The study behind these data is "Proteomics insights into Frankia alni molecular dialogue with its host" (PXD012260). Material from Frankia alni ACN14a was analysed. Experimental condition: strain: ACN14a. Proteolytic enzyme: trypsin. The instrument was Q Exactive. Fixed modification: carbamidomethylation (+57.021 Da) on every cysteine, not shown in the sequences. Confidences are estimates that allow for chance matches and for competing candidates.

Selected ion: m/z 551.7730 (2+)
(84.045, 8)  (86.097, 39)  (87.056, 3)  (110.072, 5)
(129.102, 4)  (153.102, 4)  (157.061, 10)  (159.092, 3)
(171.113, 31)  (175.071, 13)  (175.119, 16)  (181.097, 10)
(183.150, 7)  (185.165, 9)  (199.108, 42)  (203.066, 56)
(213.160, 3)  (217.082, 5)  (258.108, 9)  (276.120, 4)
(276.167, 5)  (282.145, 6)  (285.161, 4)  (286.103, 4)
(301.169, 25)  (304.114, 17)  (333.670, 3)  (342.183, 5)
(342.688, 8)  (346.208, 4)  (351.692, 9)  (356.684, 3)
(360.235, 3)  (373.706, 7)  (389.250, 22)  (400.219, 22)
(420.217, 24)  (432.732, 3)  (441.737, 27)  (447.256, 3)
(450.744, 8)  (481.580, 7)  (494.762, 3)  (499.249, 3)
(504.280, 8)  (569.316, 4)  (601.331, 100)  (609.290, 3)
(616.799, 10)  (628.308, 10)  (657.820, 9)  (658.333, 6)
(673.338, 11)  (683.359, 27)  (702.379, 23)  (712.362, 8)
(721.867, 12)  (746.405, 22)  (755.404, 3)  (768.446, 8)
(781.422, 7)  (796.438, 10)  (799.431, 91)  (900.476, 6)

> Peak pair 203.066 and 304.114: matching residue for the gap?
gap=101.048; residue=threonine (T); residue mass=101.048

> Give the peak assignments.
175.119 y(1) +R
276.167 y(2) +T
389.250 y(3) +L
504.280 y(4) +D
601.331 y(5) +P
301.169 y(5)²⁺
702.379 y(6) +T
351.692 y(6)²⁺
799.431 y(7) +P
400.219 y(7)²⁺
900.476 y(8) +T
450.744 y(8)²⁺
203.066 b(2) +SD
304.114 b(3) +T
342.688 y(6)-H2O²⁺
781.422 y(7)-H2O
441.737 y(8)-H2O²⁺
499.249 y(9)-H2O²⁺
286.103 b(3)-H2O
175.071 a(2)
276.120 a(3)
171.113 int(TP-CO)
181.097 int(TP-H2O)
199.108 int(TP)
217.082 int(DT)
86.097 immonium L/I

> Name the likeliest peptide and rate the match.
SDTPTPDLTR
Chance of being right: 99%